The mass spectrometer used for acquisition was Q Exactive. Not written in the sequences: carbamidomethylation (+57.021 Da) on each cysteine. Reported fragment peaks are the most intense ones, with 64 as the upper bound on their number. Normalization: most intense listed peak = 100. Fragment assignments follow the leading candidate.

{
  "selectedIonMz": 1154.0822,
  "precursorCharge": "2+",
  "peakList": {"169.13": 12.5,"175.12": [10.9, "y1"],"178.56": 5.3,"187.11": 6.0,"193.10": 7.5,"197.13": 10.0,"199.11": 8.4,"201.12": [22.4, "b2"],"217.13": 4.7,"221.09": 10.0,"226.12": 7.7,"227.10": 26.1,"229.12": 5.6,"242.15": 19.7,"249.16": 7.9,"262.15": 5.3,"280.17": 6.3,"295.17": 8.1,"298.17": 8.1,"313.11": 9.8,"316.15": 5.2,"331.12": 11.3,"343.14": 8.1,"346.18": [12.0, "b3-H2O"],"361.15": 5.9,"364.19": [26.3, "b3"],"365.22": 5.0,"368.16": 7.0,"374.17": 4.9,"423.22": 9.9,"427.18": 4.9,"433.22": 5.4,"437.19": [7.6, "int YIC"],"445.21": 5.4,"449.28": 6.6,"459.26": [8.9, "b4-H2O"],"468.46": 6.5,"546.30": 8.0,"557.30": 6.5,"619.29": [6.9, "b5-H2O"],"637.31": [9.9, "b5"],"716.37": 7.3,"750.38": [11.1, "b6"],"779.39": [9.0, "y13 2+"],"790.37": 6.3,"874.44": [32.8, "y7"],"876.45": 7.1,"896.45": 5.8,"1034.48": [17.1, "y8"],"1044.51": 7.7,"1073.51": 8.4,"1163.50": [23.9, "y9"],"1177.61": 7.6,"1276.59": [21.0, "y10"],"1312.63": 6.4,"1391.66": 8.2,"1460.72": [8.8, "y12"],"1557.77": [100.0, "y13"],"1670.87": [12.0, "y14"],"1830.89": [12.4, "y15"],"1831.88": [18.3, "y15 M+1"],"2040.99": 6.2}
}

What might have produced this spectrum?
{"SLYICLPALLECPPFQTER": 0.99}

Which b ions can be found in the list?
b2, b3, b5 and b6.